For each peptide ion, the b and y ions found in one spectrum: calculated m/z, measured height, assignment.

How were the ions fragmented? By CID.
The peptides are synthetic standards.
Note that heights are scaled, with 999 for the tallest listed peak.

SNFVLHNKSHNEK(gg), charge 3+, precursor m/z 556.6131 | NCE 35
> 202.082 | 150 <b2>
> 261.156 | 70 <y1>
> 349.151 | 110 <b3>
> 349.685 | 30 <b6²⁺>
> 364.670 | 10 <y5²⁺>
> 390.198 | 20 <y2>
> 428.717 | 30 <y6²⁺>
> 448.219 | 60 <b4>
> 470.754 | 30 <b8²⁺>
> 485.739 | 110 <y7²⁺>
> 504.241 | 50 <y3>
> 514.270 | 50 <b9²⁺>
> 561.303 | 10 <b5>
> 582.799 | 70 <b10²⁺>
> 610.810 | 290 <y9²⁺>
> 639.821 | 60 <b11²⁺>
> 641.300 | 30 <y4>
> 660.344 | 260 <y10²⁺>
> 698.362 | 50 <b6>
> 704.342 | 210 <b12²⁺>
> 728.332 | 60 <y5>
> 733.879 | 999 <y11²⁺>
> 790.900 | 30 <y12²⁺>

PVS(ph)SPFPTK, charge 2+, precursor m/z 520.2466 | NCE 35
> 197.128 | 40 <b2>
> 248.160 | 20 <y2>
> 345.213 | 140 <y3>
> 364.127 | 50 <b3>
> 451.159 | 10 <b4>
> 471.720 | 999 <y8²⁺>
> 492.282 | 80 <y4>
> 589.334 | 80 <y5>
> 676.366 | 70 <y6>
> 695.280 | 40 <b6>
> 843.365 | 90 <y7>

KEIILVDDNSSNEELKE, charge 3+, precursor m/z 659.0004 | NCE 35
> 258.145 | 20 <b2>
> 276.155 | 160 <y2>
> 348.736 | 20 <b6²⁺>
> 371.229 | 30 <b3>
> 389.239 | 50 <y3>
> 424.703 | 20 <y7²⁺>
> 463.763 | 10 <b8²⁺>
> 468.219 | 40 <y8²⁺>
> 484.313 | 70 <b4>
> 518.282 | 60 <y4>
> 520.785 | 40 <b9²⁺>
> 525.241 | 30 <y9²⁺>
> 564.301 | 80 <b10²⁺>
> 582.754 | 30 <y10²⁺>
> 597.397 | 120 <b5>
> 607.817 | 40 <b11²⁺>
> 640.268 | 130 <y11²⁺>
> 647.325 | 470 <y5>
> 689.802 | 60 <y12²⁺>
> 696.465 | 150 <b6>
> 729.360 | 80 <b13²⁺>
> 746.344 | 60 <y13²⁺>
> 761.368 | 60 <y6>
> 793.881 | 260 <b14²⁺>
> 802.886 | 30 <y14²⁺>
> 811.492 | 50 <b7>
> 848.400 | 220 <y7>
> 850.423 | 360 <b15²⁺>
> 859.428 | 40 <y15²⁺>
> 914.470 | 999 <b16²⁺>
> 923.949 | 340 <y16²⁺>
> 926.519 | 40 <b8>
> 935.432 | 50 <y8>
> 1040.562 | 50 <b9>
> 1279.528 | 10 <y11>

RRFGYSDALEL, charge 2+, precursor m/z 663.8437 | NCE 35
> 313.210 | 10 <b2>
> 384.201 | 20 <b6²⁺>
> 441.714 | 999 <b7²⁺>
> 445.266 | 10 <y4>
> 477.233 | 40 <b8²⁺>
> 517.299 | 10 <b4>
> 533.775 | 110 <b9²⁺>
> 585.793 | 20 <y10²⁺>
> 598.296 | 440 <b10²⁺>
> 647.325 | 20 <y6>
> 882.422 | 20 <b7>

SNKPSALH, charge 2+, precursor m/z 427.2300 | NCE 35
> 156.077 | 270 <y1>
> 202.082 | 70 <b2>
> 269.161 | 40 <y2>
> 326.692 | 200 <y6²⁺>
> 330.177 | 50 <b3>
> 340.198 | 20 <y3>
> 349.695 | 180 <b7²⁺>
> 383.714 | 50 <y7²⁺>
> 514.262 | 10 <b5>
> 524.283 | 999 <y5>
> 585.299 | 20 <b6>
> 652.378 | 160 <y6>
> 698.383 | 240 <b7>

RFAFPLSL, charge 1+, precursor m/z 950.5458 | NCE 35
> 304.177 | 80 <b2>
> 375.214 | 70 <b3>
> 429.271 | 250 <y4>
> 522.282 | 210 <b4>
> 576.339 | 140 <y5>
> 619.335 | 160 <b5>
> 647.376 | 20 <y6>
> 732.419 | 260 <b6>
> 819.451 | 999 <b7>